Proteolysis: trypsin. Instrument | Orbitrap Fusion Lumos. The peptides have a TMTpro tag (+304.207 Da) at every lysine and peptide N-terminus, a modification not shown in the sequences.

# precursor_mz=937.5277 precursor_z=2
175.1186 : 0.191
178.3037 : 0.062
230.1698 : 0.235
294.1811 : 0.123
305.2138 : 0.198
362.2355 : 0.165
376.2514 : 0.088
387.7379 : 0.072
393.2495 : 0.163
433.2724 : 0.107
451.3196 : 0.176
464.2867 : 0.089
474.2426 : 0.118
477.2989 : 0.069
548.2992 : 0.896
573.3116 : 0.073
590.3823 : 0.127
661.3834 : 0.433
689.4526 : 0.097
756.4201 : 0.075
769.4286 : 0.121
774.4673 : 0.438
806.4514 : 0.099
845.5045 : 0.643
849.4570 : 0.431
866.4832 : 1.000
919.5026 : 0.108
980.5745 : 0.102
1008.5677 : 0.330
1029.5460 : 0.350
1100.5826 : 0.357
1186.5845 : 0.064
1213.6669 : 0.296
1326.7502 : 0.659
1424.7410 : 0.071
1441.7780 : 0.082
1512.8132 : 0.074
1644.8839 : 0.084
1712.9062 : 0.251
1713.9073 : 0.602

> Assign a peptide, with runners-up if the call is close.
{"GADILAYPPVVAGGNR": "99%"}

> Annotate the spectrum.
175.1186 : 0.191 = y1
178.3037 : 0.062 = n/a
230.1698 : 0.235 = n/a
294.1811 : 0.123 = int(PPV)
305.2138 : 0.198 = cleaved tag
362.2355 : 0.165 = b1
376.2514 : 0.088 = n/a
387.7379 : 0.072 = n/a
393.2495 : 0.163 = int(PPVV)
433.2724 : 0.107 = b2
451.3196 : 0.176 = n/a
464.2867 : 0.089 = int(PPVVA)
474.2426 : 0.118 = y5
477.2989 : 0.069 = n/a
548.2992 : 0.896 = b3
573.3116 : 0.073 = y6
590.3823 : 0.127 = n/a
661.3834 : 0.433 = b4
689.4526 : 0.097 = n/a
756.4201 : 0.075 = n/a
769.4286 : 0.121 = y8
774.4673 : 0.438 = b5
806.4514 : 0.099 = n/a
845.5045 : 0.643 = b6
849.4570 : 0.431 = y9-NH3
866.4832 : 1.000 = y9
919.5026 : 0.108 = n/a
980.5745 : 0.102 = a7
1008.5677 : 0.330 = b7
1029.5460 : 0.350 = y10
1100.5826 : 0.357 = y11
1186.5845 : 0.064 = n/a
1213.6669 : 0.296 = y12
1326.7502 : 0.659 = y13
1424.7410 : 0.071 = y14-NH3
1441.7780 : 0.082 = y14
1512.8132 : 0.074 = y15
1644.8839 : 0.084 = n/a
1712.9062 : 0.251 = n/a
1713.9073 : 0.602 = n/a

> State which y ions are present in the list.
y1, y5, y6, y8, y9, y10, y11, y12, y13, y14 and y15.

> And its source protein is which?
Xaa-Pro aminopeptidase 3 (Xpnpep3, B7ZMP1), residues 294 to 309.